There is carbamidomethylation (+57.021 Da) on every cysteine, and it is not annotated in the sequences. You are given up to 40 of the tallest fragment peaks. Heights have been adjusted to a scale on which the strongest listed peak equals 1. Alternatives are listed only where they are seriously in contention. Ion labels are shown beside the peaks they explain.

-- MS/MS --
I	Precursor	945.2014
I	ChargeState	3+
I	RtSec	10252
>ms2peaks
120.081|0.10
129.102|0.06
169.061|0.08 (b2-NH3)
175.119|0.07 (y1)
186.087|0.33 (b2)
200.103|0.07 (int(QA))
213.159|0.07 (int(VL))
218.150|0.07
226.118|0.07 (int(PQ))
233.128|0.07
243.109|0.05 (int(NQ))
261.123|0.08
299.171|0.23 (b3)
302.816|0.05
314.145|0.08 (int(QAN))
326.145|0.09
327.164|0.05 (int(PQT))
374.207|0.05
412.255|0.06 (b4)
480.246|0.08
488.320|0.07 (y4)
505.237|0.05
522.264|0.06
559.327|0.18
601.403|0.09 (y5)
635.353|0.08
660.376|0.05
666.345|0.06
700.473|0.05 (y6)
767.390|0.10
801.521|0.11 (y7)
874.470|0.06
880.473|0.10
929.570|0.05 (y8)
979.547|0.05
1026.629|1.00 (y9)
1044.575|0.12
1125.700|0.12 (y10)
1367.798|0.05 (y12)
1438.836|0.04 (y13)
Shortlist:
- GQILQQAGTSVLAQANQVPQTVLSLLR	0.99
Elemental formula: C123H213N37O39
Intensity explained: 64%
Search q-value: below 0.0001
Stretches of unproven order: G1-Q2, Q5-Q14, N16-Q17, S24-L26
Probable second peptide in the scan: GVLGYTEDAVVSTDFNGEVLTSVFDAK [z=3] - y2 218.15, y4 480.25, y6 666.35, y7 767.39, y8 880.47, y9 979.55

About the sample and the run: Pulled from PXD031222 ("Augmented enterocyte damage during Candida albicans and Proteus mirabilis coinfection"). The study's record names Candida albicans and Proteus mirabilis HI4320. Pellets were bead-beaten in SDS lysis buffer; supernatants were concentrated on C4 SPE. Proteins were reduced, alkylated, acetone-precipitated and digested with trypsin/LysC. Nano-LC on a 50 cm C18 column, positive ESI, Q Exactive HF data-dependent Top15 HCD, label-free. Recorded for this sample: strain: HI4320; medium: KBM cell culture medium; treatment: none (unconditioned medium); time: 5 h. Protease for the digest: trypsin. Instrument used: Q Exactive HF.